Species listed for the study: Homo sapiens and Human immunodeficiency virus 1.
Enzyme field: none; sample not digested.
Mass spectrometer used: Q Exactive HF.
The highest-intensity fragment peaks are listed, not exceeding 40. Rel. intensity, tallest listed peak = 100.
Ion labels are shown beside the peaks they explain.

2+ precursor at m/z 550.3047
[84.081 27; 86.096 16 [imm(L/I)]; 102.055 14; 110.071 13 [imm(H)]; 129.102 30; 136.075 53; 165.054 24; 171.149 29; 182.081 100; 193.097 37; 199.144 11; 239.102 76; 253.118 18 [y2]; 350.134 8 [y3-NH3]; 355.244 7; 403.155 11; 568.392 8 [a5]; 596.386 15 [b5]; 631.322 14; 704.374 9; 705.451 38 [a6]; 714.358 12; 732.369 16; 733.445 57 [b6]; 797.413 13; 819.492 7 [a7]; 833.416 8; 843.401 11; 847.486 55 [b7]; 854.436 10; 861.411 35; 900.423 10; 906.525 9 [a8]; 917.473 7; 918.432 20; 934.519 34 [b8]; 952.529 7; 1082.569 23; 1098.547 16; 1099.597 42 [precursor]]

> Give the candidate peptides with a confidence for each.
VIRQVHNSF (prob. 0.99)

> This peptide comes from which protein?
Ubiquitin carboxyl-terminal hydrolase isozyme L5 (UCHL5, Q9Y5K5, Homo sapiens), residues 135 to 143.

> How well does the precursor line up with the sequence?
The theoretical value, m/z 550.3040, yields a relative error of +1.3 ppm.

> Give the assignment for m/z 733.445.
It is b6 at m/z 733.445: the first 6 residues (VIRQVH), charge 1+.

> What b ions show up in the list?
b5, b6, b7 and b8.